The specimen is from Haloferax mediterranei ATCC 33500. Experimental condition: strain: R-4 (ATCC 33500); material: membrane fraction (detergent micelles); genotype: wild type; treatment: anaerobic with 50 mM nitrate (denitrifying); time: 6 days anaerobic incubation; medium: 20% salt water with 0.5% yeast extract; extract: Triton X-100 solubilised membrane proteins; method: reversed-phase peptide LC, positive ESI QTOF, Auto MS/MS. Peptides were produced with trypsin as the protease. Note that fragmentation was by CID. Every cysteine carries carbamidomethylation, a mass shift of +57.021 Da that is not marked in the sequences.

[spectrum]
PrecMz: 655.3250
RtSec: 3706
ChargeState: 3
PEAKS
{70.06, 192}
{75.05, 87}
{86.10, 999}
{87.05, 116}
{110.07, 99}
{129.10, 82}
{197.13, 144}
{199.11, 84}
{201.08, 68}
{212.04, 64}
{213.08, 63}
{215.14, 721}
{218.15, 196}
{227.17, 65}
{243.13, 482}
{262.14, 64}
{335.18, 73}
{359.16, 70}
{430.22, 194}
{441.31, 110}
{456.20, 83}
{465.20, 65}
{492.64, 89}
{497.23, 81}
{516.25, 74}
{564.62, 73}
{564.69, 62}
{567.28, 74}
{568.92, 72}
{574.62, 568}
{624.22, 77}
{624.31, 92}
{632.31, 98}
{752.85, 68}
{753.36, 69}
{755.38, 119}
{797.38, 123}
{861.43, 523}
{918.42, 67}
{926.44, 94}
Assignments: 70.06 is immonium P, 86.10 is immonium L/I, 110.07 is immonium H, 129.10 is y(1)-H2O+, 213.08 is int. PD, 215.14 is a(2)+, 218.15 is y(2)+, 243.13 is b(2)+, 430.22 is y(4)+, 456.20 is int. PDSGV, 567.28 is y(5)+, 755.38 is y(14)++, 797.38 is y(7)+, 861.43 is y(16)++
Suggested sequence: LEPDSGVIENLTEHPDAK
Estimated confidence: 90%
PTMs: none; Molecular formula: C84H134N22O32; Calculated monoisotopic mass: 1962.9535 Da; Error: -0.1 ppm; Intensity explained: 60%; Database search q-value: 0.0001; Taxon: Haloferax mediterranei; Neutral mass: 1962.953 Da; Residues the ladder does not order: L1-E2, P3-D4, S5-L11, T12-E13, P15-D16, A17-K18